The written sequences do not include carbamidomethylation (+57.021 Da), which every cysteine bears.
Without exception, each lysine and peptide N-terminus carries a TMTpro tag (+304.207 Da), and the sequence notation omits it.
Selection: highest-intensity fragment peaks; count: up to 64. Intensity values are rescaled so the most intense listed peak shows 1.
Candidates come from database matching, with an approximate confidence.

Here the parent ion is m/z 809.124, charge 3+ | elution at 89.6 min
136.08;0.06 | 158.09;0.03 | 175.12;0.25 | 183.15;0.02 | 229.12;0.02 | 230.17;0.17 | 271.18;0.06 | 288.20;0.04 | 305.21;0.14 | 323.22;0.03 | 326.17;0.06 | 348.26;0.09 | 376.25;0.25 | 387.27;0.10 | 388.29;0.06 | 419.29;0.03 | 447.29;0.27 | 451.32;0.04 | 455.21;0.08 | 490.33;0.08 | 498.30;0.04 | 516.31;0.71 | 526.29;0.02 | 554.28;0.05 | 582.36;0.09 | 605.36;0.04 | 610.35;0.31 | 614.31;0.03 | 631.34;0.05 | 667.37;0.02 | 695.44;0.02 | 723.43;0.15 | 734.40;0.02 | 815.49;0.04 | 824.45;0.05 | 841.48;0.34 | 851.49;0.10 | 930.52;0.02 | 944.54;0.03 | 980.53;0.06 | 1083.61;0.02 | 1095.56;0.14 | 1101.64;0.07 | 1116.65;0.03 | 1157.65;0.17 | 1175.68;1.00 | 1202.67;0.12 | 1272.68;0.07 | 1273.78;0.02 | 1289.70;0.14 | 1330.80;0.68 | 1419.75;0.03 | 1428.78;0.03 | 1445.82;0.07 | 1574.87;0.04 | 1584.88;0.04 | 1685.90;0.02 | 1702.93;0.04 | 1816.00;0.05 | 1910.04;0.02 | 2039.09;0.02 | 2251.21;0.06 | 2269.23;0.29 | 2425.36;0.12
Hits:
1. AAYLQEN(deam)GKPLDEVLR, very strong, 99%
Calculated monoisotopic mass: 2424.3510 Da
Share of listed intensity explained: 67%
Bond coverage: 14 of 15
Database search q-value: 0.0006
Protein match: Annexin A1 (Anxa1, P10107)
Protein positions: 82-97
Protein's organism: Mus musculus
Order not shown by the fragments: P10-L11
Assignments: y4 (516.31), y9 (1330.80), y7 (841.48), b3 (610.35), b2 (447.29), y1 (175.12), b1 (376.25), b4 (723.43), b7 (1095.56), cleaved tag (305.21), parent (2425.36), b5 (851.49), y3 (387.27), a1 (348.26), a3 (582.36), int. PLDE (455.21), int. GK (490.33), y10 (1445.82), y2-NH3 (271.18), int. PLD (326.17), Imm-Y (136.08), b6 (980.53), int. PLDEV (554.28), y7-NH3 (824.45), y5 (631.34), y13 (1816.00), b9 (1584.88), y11 (1574.87), y4-H2O (498.30), y2 (288.20), int. N(deam)GK (605.36), y12 (1702.93), y1-NH3 (158.09), a2 (419.29), y5-NH3 (614.31), b12 (1910.04), int. LD (229.12), int. EN(deam)GK (734.40), b13 (2039.09), y8 (1273.78), a4 (695.44), y12-NH3 (1685.90), int. PLDEVL (667.37)

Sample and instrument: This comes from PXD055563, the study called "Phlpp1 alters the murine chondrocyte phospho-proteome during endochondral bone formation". The sample was taken from Mus musculus. The sample: material: chondrocytes; extract: total protein (unenriched); fraction: 01. Digested with trypsin. Acquisition was done on Orbitrap Fusion Lumos.